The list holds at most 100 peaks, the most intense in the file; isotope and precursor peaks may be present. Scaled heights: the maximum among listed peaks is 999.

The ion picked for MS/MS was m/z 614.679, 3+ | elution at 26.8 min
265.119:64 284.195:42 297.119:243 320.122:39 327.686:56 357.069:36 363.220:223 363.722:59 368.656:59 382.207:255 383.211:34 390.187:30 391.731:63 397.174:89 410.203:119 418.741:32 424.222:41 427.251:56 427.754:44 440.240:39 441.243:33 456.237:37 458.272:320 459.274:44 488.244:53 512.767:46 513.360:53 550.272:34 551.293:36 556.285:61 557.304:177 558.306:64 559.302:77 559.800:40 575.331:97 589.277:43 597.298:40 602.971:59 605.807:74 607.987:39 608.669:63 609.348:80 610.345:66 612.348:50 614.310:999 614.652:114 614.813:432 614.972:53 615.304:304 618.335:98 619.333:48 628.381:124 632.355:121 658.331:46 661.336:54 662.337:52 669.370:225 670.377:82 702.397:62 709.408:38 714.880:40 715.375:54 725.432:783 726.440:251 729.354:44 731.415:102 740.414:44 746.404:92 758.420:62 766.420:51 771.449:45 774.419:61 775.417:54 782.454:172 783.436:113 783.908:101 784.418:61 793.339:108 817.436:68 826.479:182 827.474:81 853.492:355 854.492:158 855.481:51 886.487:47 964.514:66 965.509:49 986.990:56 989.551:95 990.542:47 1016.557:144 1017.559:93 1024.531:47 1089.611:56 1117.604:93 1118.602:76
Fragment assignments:
| m/z | ion |
|---|---|
| 458.272 | y4 |
| 628.381 | y6 +GI |
| 725.432 | y7 +P |
| 363.220 | y7(2+) |
| 826.479 | y8 +T |
| 989.551 | y9 +Y |
| 556.285 | b5 |
| 669.370 | b6 +L |
| 782.454 | b7 +L |
| 391.731 | b7(2+) |
| 853.492 | b8 +A |
| 427.251 | b8(2+) |
| 1016.557 | b9 +Y |
| 1117.604 | b10 +T |
| 559.302 | b10(2+) |
| 1089.611 | a10 |
| 265.119 | int. YT |
| 363.722 | y7(2+)+i |
| 427.754 | b8(2+)+i |
| 459.274 | y4+i |
| 559.800 | b10(2+)+i |
| 670.377 | b6+i |
| 726.440 | y7+i |
| 854.492 | b8+i |
| 1017.559 | b9+i |
| 1118.602 | b10+i |
Ranked matches:
1) ERAQALLAYTPGIPVSR | firm, 99%
PTMs: none
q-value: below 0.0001
Protein's organism: Myxococcus xanthus
Neutral mass: 1841.015 Da
Order not fixed by the main ion series: E1-A5, G12-I13, P14-R17

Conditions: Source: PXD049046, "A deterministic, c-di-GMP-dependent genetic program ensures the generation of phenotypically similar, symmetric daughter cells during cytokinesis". The sample derives from Myxococcus xanthus. Experimental condition: material: cells; treatment: biotin 100 µM and cephalexin 35 µg/ml; time: 4 h; medium: 1% CTT liquid medium; extract: streptavidin enrichment of biotinylated proteins, on-bead tryptic digest. The proteins underwent trypsin digestion. The mass spectrometer used was Orbitrap Exploris 480, with HCD as the fragmentation method.